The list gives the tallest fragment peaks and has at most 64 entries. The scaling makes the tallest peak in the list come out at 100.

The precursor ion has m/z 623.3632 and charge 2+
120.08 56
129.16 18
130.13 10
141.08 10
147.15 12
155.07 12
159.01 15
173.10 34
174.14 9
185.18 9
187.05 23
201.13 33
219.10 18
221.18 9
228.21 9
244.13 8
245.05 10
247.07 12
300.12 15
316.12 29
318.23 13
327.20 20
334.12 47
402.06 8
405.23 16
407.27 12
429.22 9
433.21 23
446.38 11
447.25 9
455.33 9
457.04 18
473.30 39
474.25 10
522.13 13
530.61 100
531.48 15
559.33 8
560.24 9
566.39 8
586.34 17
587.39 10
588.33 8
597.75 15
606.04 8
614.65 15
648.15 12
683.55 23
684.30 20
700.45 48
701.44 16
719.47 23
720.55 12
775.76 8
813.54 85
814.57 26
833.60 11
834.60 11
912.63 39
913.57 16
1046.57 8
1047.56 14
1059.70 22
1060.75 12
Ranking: {"GEFVINLPTKK": "very high"}
Modified residues: none
Theoretical neutral mass: 1244.7129 Da
Intensity explained: 57%
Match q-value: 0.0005
Order not fixed by the main ion series: G1-E2, P8-K10
Annotated peaks: imm. F at 120.08 | y1+ at 147.15 | a2+ at 159.01 | b2+ at 187.05 | b3-H2O+ at 316.12 | b3+ at 334.12 | a4+ at 405.23 | y7++ at 407.27 | b4+ at 433.21 | y4-H2O+ at 455.33 | y8++ at 457.04 | y4+ at 473.30 | y4+ isotope at 474.25 | y9++ at 530.61 | y5+ at 586.34 | precursor-H2O++ at 614.65 | y6+ at 700.45 | y6+ isotope at 701.44 | y7+ at 813.54 | y7+ isotope at 814.57 | y8+ at 912.63 | y8+ isotope at 913.57 | y9+ at 1059.70 | y9+ isotope at 1060.75

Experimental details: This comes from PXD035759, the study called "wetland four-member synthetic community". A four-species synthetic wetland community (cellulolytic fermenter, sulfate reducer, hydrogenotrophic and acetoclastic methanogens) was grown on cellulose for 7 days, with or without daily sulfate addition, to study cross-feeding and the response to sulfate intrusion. Sample details: organism: Ruminiclostridium cellulolyticum + Desulfovibrio vulgaris + Methanospirillum hungatei + Methanosaeta concilii; strain: H10 + Hildenborough + JF-1 + GP6; material: cells (quad-culture cell pellet); medium: modified VM medium with 10 g/L cellulose. Cleaved with trypsin. The fragmentation method was HCD, and the measurements were made on LTQ Orbitrap Elite. Low-resolution MS/MS; allow 0.5 m/z on fragment masses.